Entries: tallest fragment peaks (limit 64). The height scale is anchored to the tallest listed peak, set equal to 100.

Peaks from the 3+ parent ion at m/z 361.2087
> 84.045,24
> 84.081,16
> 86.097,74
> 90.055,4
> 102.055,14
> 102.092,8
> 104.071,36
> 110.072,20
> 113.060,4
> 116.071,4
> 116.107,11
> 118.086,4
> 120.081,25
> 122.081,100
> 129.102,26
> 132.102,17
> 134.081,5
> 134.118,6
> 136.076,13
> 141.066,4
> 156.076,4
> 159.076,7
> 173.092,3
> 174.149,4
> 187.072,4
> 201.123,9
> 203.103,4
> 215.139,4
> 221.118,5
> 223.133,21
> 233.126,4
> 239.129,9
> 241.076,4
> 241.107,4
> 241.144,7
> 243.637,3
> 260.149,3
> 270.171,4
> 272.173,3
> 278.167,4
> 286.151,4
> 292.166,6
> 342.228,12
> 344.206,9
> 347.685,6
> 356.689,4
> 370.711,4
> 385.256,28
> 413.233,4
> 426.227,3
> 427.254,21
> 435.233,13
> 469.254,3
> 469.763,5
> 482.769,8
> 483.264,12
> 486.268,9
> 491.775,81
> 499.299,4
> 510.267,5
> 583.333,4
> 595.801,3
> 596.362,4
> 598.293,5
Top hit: VERTPNPRL (firm, 99%)
PTMs: none | Precursor error: +0.3 ppm
Assignments:
132.102,y1
385.256,y3
499.299,y4
427.254,y7++
491.775,y8++
486.268,b4
243.637,b4++
292.166,b5++
482.769,y8-H2O++
483.264,y8-NH3++
201.123,a2
469.254,int(RTPN)
84.045,imm. E-H2O
86.097,imm. L/I
102.055,imm. E

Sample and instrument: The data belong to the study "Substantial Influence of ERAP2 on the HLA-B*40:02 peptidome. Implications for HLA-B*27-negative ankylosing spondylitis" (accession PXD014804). In terms of species, the sample is from Homo sapiens. HLA class I peptides immunopurified from 1x10^9 cells with W6/32 antibody, eluted with 1% TFA, 5 kDa filtered; Reprosil C18-Aqua capillary column, 180 min 7-40% acetonitrile gradient, Q Exactive Plus data-dependent MS/MS. Recorded for this sample: strain: HMy2.C1R transfected with HLA-B*40:02; material: B lymphoblastoid cells; extract: HLA class I-bound peptides (W6/32 immunoaffinity, acid elution). No protease digestion was performed before the peptides were measured. Spectra were acquired by HCD fragmentation.